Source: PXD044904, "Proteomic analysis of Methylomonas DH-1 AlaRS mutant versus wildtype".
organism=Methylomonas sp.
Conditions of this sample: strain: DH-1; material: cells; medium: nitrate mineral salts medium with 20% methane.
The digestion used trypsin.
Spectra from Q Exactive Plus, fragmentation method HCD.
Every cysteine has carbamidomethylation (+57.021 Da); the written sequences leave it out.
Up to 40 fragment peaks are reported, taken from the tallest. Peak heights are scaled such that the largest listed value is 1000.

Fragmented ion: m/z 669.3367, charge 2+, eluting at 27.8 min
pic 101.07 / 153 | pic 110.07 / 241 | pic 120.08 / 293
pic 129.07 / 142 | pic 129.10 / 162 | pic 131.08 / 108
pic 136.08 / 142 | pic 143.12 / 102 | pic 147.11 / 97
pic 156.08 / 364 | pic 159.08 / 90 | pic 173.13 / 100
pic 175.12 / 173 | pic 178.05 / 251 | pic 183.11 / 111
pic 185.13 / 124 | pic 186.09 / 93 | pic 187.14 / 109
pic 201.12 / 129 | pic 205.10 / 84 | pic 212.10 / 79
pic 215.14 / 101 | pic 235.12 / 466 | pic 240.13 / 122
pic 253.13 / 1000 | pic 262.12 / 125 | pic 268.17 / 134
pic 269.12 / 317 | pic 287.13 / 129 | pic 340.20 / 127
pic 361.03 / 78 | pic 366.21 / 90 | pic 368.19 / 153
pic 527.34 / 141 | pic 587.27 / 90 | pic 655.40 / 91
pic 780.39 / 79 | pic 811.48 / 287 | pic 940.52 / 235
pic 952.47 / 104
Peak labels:
253.13  y2
235.12  y2-H2O
156.08  y1
269.12  b4-H2O
110.07  immonium H
101.07  a2
368.19  b5-H2O
129.07  b2
201.12  int(TV)
287.13  b4
183.11  int(TV-H2O)
131.08  int(GT-CO)
952.47  y9
173.13  int(TV-CO)
186.09  b3
159.08  int(GT)
366.21  y3
780.39  y7
Possible peptides:
- GAGTVTAGDIELPH (very strong)
Elemental formula: C57H92N16O21
Calculated mass: 1336.6623 Da
Precursor error: -2.6 ppm
Matched intensity: 55%
Bond coverage: 8 of 13
Source protein: DNA-directed RNA polymerase subunit alpha (rpoA, A0A177N2Y4)
Position in protein: 106-119
Neutral mass: 1336.659 Da
Cleavage: one end was not made by the enzyme
Stretches of unproven order: G1-A2, T6-A7, G8-E11